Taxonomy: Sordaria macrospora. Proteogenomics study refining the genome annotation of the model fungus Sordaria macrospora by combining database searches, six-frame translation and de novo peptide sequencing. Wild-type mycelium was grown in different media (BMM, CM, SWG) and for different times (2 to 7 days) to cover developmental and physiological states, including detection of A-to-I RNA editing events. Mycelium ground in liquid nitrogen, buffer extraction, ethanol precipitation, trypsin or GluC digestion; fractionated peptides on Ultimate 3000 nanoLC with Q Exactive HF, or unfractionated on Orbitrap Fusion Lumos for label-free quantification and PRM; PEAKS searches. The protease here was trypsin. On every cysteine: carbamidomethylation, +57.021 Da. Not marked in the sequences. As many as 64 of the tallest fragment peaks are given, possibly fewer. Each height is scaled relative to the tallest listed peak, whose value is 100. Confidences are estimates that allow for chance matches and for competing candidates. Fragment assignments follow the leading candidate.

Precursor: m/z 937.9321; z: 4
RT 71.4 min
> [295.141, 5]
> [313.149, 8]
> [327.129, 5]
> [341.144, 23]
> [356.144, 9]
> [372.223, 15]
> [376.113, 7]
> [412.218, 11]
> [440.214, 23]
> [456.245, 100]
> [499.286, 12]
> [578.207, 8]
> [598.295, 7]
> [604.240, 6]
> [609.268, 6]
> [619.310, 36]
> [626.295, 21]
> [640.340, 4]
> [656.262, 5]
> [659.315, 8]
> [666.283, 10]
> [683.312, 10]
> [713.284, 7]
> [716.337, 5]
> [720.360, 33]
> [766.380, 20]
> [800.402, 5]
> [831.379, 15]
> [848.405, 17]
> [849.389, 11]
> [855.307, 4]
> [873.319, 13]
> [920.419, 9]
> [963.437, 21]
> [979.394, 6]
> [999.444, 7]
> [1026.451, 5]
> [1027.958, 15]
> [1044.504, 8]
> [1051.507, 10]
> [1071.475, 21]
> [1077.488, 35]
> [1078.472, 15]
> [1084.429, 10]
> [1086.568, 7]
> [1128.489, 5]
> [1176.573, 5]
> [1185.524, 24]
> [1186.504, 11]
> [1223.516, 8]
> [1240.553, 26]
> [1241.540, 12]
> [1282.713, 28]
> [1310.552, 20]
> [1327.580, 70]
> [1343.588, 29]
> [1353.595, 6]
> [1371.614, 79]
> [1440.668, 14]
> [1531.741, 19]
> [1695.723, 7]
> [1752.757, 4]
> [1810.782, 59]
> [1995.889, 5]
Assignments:
* 456.245 = y4
* 1371.614 = b13
* 1327.580 = y11
* 1810.782 = b17
* 619.310 = y5
* 1077.488 = y9
* 720.360 = y6
* 1240.553 = y10
* 1185.524 = b12
* 440.214 = int. PENV
* 341.144 = int. PEN
* 963.437 = y8
* 626.295 = int. PENVW
* 1071.475 = b10
* 1310.552 = y11-NH3
* 848.405 = y7
* 831.379 = y7-NH3
* 1440.668 = y12
* 499.286 = b5
* 683.312 = int. PENVWG
* 356.144 = int. PEE
* 659.315 = b6
* 1223.516 = y10-NH3
* 313.149 = int. GPSA
* 1695.723 = b31(2+)
* 1353.595 = b13-H2O
* 1128.489 = b11
* 716.337 = b7
* 656.262 = int. PEEGGW
Candidate: GKAEICGPEEGGWPENVWGPSAISYNDQTYPDPK
Estimated confidence: confident
PTMs: only the fixed ones
Formula: C166H238N42O56S
Calculated monoisotopic mass: 3747.6788 Da
Backbone bonds with an ion: 18 of 33
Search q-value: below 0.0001
Source protein: NADH:flavin oxidoreductase/NADH oxidase N-terminal domain-containing protein (SMACR_05194, A0A8S8ZVW4)